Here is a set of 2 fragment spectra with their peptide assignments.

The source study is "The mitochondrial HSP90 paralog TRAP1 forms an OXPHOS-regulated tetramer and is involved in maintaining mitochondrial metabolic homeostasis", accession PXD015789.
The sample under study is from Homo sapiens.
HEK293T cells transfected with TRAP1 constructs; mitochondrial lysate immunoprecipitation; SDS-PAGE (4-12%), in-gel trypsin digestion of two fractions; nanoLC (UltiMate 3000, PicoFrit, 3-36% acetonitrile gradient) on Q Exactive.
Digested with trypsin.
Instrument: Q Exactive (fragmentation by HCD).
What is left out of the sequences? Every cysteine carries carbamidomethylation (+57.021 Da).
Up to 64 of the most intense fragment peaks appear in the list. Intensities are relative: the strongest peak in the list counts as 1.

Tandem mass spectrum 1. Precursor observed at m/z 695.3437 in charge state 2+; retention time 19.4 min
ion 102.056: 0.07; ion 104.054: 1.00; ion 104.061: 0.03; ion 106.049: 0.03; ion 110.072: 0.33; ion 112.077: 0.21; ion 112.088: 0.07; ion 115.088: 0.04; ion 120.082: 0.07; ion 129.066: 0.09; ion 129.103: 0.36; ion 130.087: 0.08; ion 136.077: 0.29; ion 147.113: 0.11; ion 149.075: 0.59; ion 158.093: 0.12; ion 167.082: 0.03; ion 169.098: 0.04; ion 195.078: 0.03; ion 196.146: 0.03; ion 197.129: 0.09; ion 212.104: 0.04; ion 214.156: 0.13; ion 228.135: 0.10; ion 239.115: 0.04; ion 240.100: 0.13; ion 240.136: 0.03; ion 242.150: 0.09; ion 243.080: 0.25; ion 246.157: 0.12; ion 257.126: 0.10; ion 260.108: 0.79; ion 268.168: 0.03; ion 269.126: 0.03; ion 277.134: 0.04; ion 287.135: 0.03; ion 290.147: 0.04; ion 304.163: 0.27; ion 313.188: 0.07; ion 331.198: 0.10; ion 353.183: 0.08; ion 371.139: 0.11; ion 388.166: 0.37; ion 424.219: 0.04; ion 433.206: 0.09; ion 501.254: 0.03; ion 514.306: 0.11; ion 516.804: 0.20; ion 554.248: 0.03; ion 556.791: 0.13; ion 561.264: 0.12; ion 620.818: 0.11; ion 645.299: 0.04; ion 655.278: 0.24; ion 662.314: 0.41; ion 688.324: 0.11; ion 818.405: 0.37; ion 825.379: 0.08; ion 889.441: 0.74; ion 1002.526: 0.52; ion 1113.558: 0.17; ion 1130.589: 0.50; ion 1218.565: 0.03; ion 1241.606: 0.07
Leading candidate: MQQLAK[Formyl]TQEER [90%]
Precursor mass error: +0.7 ppm
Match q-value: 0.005
Source protein: Heat shock protein 75 kDa, mitochondrial (TRAP1, Q12931)
Explained peaks: immonium M at 104.054, b2 at 260.108, y7 at 889.441, y8 at 1002.526, y9 at 1130.589, y5 at 662.314, b3 at 388.166, y6 at 818.405, y2 at 304.163, b2-NH3 at 243.080, y9-NH3 at 1113.558, internal QL-CO at 214.156, y9-H2O 2+ at 556.791, y1-NH3 at 158.093, y4 at 561.264, b3-NH3 at 371.139, y10-H2O 2+ at 620.818, internal AK[Formyl] at 228.135, internal QQ at 257.126, y3 at 433.206, internal QL at 242.150, internal QLA at 313.188, immonium R-NH3 at 112.088, immonium E at 102.056, y2-NH3 at 287.135, b4 at 501.254

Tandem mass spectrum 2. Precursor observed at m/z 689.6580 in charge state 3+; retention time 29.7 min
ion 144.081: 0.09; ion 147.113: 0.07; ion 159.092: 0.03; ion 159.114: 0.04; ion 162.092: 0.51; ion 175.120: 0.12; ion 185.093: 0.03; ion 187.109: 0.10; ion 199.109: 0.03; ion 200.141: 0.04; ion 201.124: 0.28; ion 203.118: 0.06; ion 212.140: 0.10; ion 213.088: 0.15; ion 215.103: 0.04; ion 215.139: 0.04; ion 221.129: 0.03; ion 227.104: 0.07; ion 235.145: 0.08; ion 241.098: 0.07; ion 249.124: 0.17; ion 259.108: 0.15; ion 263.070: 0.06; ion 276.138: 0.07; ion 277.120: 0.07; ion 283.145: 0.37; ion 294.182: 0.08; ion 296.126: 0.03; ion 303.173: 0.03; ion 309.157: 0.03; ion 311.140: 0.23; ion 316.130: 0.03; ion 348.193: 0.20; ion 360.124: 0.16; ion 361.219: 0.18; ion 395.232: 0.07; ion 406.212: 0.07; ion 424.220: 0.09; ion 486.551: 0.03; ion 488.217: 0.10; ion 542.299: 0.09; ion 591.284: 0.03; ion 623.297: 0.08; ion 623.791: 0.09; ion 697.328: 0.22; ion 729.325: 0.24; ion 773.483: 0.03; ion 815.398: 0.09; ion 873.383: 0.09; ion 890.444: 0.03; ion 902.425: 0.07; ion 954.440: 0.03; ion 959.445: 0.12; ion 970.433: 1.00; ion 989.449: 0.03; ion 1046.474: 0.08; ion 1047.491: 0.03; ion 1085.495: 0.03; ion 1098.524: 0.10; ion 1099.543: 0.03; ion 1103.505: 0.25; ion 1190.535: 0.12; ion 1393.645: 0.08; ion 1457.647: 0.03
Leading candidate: SIFYVPDM[Oxidation]KPSM[Dioxidation]FDVSR [85%]
Precursor mass error: +1.6 ppm
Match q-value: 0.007
Source protein: Heat shock protein 75 kDa, mitochondrial (TRAP1, Q12931)
Explained peaks: y8 at 970.433, b2 at 201.124, y12 2+ at 729.325, y12-CH4SO 2+ at 697.328, b3 at 348.193, y3 at 361.219, internal PDM[Oxidation] at 360.124, y1 at 175.120, y9 at 1098.524, internal PDM[Oxidation]K at 488.217, y7 at 873.383, y12-CH4SO at 1393.645, y12 at 1457.647